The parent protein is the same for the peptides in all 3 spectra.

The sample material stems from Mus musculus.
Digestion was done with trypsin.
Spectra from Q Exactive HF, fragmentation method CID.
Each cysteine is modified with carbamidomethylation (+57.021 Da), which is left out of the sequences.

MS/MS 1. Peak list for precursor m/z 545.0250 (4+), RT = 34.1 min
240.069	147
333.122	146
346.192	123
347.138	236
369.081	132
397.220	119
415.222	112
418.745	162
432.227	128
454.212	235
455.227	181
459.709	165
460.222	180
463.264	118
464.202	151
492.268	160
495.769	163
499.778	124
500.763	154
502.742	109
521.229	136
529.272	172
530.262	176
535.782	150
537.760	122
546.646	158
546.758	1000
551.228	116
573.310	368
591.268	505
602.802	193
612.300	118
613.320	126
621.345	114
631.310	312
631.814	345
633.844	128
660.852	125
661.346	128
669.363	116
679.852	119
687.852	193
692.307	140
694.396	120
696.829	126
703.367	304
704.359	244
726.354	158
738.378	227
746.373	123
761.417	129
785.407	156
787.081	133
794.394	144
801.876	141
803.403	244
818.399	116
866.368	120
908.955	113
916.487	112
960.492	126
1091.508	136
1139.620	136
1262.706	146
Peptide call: GAAM(ox)IIETLGLSYHLHCFK
Probability: 99%
Fragment ions: 347.14 [b4] | 432.23 [a5] | 454.21 [y3] | 460.22 [b5] | 502.74 [y7^2+] | 573.31 [b6] | 591.27 [y4] | 602.80 [y9^2+] | 631.31 [y10^2+] | 631.81 [y10^2+ iso1] | 687.85 [y11^2+] | 704.36 [y5] | 738.38 [y12^2+] | 794.39 [y13-NH3^2+] | 803.40 [b8] | 916.49 [b9] | 1091.51 [y8]

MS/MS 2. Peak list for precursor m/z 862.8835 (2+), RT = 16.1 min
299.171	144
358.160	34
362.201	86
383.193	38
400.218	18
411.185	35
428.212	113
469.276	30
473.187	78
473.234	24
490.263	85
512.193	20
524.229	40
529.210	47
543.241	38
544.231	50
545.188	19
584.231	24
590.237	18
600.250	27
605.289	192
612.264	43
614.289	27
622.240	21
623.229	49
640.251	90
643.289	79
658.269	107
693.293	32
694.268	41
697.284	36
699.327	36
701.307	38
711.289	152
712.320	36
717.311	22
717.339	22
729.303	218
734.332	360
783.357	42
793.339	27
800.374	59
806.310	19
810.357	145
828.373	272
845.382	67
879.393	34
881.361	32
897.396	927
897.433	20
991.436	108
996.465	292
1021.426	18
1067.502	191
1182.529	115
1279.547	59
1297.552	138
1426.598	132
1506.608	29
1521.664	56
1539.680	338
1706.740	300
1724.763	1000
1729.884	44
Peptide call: GQLEDDAVYEDQSQK
Probability: 99%
Fragment ions: 299.17 [b3] | 358.16 [LED internal] | 362.20 [y3] | 400.22 [a4] | 411.19 [b4-NH3] | 428.21 [b4] | 473.19 [LEDD internal] | 473.23 [y4-NH3] | 490.26 [y4] | 543.24 [b5] | 605.29 [y5] | 640.25 [b6-H2O] | 658.27 [b6] | 701.31 [a7] | 711.29 [b7-H2O] | 717.31 [y6-NH3] | 729.30 [b7] | 734.33 [y6] | 800.37 [a8] | 810.36 [b8-H2O] | 828.37 [b8] | 879.39 [y7-H2O] | 897.40 [y7] | 991.44 [b9] | 996.47 [y8] | 1067.50 [y9] | 1182.53 [y10] | 1279.55 [y11-H2O] | 1297.55 [y11] | 1426.60 [y12] | 1521.66 [y13-H2O] | 1539.68 [y13] | 1724.76 [precursor]

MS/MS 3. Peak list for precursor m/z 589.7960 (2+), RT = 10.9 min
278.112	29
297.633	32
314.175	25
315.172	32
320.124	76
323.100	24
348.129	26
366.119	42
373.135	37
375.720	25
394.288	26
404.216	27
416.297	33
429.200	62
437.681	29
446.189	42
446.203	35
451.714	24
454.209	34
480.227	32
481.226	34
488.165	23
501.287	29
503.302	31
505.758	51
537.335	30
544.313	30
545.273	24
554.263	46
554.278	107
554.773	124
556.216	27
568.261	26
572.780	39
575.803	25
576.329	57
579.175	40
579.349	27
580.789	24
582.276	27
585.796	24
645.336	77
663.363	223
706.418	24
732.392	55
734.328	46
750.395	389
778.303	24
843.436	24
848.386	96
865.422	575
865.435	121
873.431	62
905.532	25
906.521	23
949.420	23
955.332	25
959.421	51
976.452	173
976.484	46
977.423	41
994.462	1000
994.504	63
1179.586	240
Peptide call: ALEDSSCLKR
Probability: 99%
Fragment ions: 314.18 [b3] | 416.30 [y3] | 429.20 [b4] | 545.27 [y9-H2O^2+] | 554.28 [y9^2+] | 576.33 [y4] | 580.79 [precursor-H2O^2+] | 663.36 [y5] | 732.39 [y6-H2O] | 750.40 [y6] | 848.39 [y7-NH3] | 865.42 [y7] | 976.45 [y8-H2O] | 994.46 [y8]

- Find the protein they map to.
  LIM domain only 7 (Lmo7, A0AAQ4VMW3).